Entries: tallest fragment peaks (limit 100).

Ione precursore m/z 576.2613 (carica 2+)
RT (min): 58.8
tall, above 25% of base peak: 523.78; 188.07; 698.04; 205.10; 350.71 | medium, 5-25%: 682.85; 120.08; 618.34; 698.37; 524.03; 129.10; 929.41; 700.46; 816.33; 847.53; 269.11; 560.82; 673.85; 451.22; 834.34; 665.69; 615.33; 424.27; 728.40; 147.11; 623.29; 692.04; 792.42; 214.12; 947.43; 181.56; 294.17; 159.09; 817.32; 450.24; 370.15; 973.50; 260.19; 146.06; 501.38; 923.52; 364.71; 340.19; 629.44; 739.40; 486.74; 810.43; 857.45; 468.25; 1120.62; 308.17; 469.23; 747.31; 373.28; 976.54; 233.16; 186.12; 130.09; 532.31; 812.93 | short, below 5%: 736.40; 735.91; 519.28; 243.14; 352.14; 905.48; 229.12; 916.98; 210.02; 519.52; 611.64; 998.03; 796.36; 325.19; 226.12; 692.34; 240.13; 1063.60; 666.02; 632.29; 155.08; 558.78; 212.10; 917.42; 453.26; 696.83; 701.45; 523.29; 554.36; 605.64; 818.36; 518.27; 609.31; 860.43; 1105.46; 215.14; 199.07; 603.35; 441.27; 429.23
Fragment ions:
- immonium W, 159.09
- y1, 205.10
- b2, 269.11
- b3-H2O, 352.14
- b3, 370.15
- b4, 469.23
- b5, 632.29
- b6, 747.31
- b7-H2O, 816.33
- b7, 834.34
- b8-H2O, 929.41
- b8, 947.43
Assignment: MHTVYDSIW
Match confidence: 0.90
Mods: none
Calculated mass: 1150.5117 Da
Intensity explained: 14%
Bond coverage: 7 of 8
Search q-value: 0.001
Measured neutral mass: 1150.508 Da
Residues the ladder does not order: M1-H2

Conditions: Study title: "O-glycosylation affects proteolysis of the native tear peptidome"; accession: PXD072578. Sample organism: Homo sapiens. There was no protease digestion in this experiment. MS instrument: Orbitrap Eclipse | fragmentation: HCD.